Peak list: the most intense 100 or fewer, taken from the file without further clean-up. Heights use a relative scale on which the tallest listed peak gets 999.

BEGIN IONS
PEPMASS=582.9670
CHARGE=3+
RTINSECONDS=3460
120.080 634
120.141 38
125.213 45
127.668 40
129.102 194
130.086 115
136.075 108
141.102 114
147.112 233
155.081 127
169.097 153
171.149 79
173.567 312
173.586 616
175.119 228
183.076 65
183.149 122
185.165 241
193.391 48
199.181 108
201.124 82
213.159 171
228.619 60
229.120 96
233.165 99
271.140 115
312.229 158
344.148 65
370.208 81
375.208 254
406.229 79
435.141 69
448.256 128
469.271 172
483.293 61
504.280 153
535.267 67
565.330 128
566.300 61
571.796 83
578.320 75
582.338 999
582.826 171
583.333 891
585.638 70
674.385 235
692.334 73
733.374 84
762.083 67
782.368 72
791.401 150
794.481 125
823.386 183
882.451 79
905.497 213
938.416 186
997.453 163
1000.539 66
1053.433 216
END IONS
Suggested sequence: VIVVGNPANTNC[+45.9877]LTASK
Conf.: probable, 90%
Calculated mass: 1745.8804 Da
Precursor error: -0.7 ppm
Matched intensity: 16%
Bond coverage: 6 of 16
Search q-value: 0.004
Source protein: Malate dehydrogenase, cytoplasmic (Mdh1, P14152)
Species: Mus musculus
Observed mass: 1745.879 Da
Residues the ladder does not order: V1-I2, V4-A8, N9-T10, N11-L13, T14-S16
Ion assignments: 129.102 [y1-H2O], 130.086 [y1-NH3], 147.112 [y1], 185.165 [a2], 213.159 [b2], 312.229 [b3], 406.229 [y4], 565.330 [b6-NH3], 782.368 [y7], 997.453 [y9]
Looks chimeric with: LDDC[+45.9877]GLTEVR, 2+, precursor 583.76. Ions: 175.119 [y1], 229.120 [b2], 344.148 [b3], 504.280 [y4], 674.385 [y6], 1053.433 [y9]

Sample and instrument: The sample was obtained from Mus musculus. The sample: material: lacrimal gland; strain: NOR/LtJ (NOD-derived); health: Sjögren's disease model (dry eye); time: 38 weeks of age; extract: urea lysate, S-Trap tryptic digest. The peptides come from proteins digested with trypsin. The instrument was Orbitrap Fusion ETD, and the fragmentation method was HCD.